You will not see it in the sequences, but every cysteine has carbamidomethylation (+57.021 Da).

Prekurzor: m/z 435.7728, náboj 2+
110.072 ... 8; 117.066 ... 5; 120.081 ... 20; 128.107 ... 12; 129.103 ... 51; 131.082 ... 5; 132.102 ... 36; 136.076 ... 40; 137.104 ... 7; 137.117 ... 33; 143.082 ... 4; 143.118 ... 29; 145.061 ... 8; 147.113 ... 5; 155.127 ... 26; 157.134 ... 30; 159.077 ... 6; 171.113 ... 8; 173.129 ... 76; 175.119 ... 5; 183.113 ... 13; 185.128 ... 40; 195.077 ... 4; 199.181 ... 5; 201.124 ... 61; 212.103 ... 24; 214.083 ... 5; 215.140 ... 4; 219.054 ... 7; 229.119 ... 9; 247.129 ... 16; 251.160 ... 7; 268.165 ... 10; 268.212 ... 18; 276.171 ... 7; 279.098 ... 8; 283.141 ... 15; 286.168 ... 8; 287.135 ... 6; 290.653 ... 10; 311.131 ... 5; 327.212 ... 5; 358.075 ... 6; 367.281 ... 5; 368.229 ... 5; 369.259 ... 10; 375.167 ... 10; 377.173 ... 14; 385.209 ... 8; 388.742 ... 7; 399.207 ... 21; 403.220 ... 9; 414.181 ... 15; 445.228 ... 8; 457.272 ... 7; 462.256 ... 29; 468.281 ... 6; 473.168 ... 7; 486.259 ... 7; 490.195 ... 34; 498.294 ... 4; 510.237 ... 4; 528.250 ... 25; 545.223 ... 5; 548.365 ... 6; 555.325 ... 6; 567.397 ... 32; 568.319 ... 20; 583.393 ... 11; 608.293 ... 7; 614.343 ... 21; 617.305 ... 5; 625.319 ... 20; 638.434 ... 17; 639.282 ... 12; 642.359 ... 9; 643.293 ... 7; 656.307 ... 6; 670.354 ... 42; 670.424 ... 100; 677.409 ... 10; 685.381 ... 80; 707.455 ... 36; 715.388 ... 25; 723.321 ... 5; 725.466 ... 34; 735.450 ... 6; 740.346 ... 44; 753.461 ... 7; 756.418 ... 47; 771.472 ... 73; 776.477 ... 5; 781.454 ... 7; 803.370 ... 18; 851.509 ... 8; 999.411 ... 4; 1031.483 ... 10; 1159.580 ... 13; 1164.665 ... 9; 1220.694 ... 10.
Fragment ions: 155.127 y1 +K(+8.01); 268.212 y2 +I; 369.259 y3 +T; 583.393 y5 +TL; 670.424 y6 +S; 771.472 y7 +T; 201.124 b2 +VT; 137.117 y1-H2O; 753.461 y7-H2O; 183.113 b2-H2O; 173.129 a2; 403.220 int. TSTL
What it could be:
1. VTSTLTIK(+8.01) (99%)
PTMs: a heavy SILAC label on K8
Intensity explained: 26%
Neutral mass: 869.531 Da
Stretches of unproven order: T4-L5

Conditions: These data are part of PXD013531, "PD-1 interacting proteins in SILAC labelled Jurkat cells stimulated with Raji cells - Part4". Material from Homo sapiens was analysed. Recorded for this sample: strain: Jurkat T cells with heavy-labelled Raji B cells; material: PD-1-OST affinity-purified complexes from cell lysate; extract: Strep-Tactin affinity purification. The digesting enzyme was trypsin. Acquired on Orbitrap Fusion Lumos. Charge deconvolution was applied to those fragments whose charge was readable.